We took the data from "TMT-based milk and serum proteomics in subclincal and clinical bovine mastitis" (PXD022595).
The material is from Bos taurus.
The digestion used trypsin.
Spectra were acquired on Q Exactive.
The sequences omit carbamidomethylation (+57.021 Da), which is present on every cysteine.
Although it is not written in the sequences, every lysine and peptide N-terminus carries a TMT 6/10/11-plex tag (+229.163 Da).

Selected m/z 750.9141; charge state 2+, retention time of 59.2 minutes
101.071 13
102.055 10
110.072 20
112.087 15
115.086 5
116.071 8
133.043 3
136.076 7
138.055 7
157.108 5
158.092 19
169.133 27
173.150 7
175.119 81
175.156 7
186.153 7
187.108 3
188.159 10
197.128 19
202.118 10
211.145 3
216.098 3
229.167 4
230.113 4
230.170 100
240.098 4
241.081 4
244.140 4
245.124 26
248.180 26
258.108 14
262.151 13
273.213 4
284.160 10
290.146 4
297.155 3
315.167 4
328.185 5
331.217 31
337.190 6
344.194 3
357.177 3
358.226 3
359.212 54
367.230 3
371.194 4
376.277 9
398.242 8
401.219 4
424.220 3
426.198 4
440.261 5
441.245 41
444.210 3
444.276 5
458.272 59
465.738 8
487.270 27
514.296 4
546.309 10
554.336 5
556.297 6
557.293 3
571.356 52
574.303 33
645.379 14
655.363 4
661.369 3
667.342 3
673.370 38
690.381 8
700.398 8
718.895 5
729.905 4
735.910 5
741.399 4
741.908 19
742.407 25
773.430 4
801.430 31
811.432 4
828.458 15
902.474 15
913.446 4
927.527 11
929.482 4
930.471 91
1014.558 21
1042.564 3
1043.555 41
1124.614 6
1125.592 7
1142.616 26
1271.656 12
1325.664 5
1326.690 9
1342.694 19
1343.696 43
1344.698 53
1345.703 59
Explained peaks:
m/z 101.071: immonium Q
m/z 102.055: immonium E
m/z 112.087: immonium R-NH3
m/z 157.108: y(1)-H2O
m/z 158.092: y(1)-NH3
m/z 169.133: internal PV-CO
m/z 175.119: y(1)
m/z 187.108: internal SV
m/z 197.128: internal PV
m/z 211.145: internal IP
m/z 216.098: internal QS
m/z 230.113: internal QE-CO
m/z 230.170: intact tag
m/z 240.098: internal QE-H2O
m/z 244.140: y(2)-H2O
m/z 245.124: y(2)-NH3
m/z 258.108: internal QE
m/z 262.151: y(2)
m/z 284.160: internal PVS
m/z 297.155: internal QSV-H2O
m/z 315.167: internal QSV
m/z 331.217: a(1)
m/z 344.194: y(3)-NH3
m/z 357.177: internal VQE
m/z 359.212: b(1)
m/z 371.194: internal QEI
m/z 440.261: y(4)-H2O
m/z 441.245: y(4)-NH3
m/z 444.210: internal SVQE
m/z 458.272: y(4)
m/z 487.270: b(2)
m/z 546.309: a(3)
m/z 556.297: b(3)-H2O
m/z 571.356: y(5)
m/z 574.303: b(3)
m/z 645.379: a(4)
m/z 655.363: b(4)-H2O
m/z 673.370: b(4)
m/z 700.398: y(6)
m/z 741.908: parent-H2O²⁺
m/z 742.407: parent-NH3²⁺
m/z 773.430: a(5)
m/z 801.430: b(5)
m/z 811.432: y(7)-NH3
m/z 828.458: y(7)
m/z 902.474: a(6)
m/z 913.446: b(6)-NH3
m/z 927.527: y(8)
m/z 930.471: b(6)
m/z 1014.558: y(9)
m/z 1043.555: b(7)
m/z 1124.614: y(10)-H2O
m/z 1125.592: y(10)-NH3
m/z 1142.616: y(10)
Ranking: {"EQSVQEIPVSR": "99%"}
PTMs: only the fixed ones
Formula: C61[13C]4H110N17[15N]O22
Error: -0.7 ppm
Cleavages seen: 9 of 10
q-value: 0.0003
Organism: Bos taurus
Residues whose order the peaks leave open: P8-V9